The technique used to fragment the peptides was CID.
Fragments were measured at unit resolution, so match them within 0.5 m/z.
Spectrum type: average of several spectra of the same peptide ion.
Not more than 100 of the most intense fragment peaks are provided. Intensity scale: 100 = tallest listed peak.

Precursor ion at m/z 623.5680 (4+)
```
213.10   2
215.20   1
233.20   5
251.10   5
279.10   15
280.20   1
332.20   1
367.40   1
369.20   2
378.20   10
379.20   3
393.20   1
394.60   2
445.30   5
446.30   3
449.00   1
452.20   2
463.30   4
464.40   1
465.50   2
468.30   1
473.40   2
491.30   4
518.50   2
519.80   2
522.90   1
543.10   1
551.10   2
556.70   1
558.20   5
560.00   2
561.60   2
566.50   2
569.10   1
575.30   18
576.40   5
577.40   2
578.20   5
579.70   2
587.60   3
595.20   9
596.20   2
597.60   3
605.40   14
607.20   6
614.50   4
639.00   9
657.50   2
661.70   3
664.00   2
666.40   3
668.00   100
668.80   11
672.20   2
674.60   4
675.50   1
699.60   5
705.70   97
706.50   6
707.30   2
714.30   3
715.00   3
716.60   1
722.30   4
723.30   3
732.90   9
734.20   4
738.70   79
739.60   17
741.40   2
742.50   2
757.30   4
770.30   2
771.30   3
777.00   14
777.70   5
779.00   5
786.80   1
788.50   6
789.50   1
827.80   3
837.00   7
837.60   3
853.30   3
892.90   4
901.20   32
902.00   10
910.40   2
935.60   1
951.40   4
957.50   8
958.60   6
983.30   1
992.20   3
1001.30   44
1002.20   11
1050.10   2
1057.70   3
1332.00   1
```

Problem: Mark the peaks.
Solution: a2 (251.10), b2 (279.10), b3 (378.20), b3 isotope (379.20), b4 (491.30), y5 (575.30), y5 isotope (576.40), b5 (578.20), y15-H2O+++ (595.20), y10++ (597.60), y16+++ (639.00), y17+++ (668.00), y18+++ or b12-H2O++ (705.70), y12++ (722.30), y19+++ (738.70), y20+++ (777.00), y13++ (779.00), y7 (788.50), y7 isotope (789.50), y15++ (901.20), y8 (951.40), y16++ (957.50), y17++ (1001.30), y18++ (1057.70)

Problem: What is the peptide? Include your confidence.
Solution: YDVISIEDIIHEIYNVGSHFK
Assignment confidence: very strong

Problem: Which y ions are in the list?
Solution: y5, y7, y8, y10, y12, y13, y15, y16, y17, y18, y19 and y20.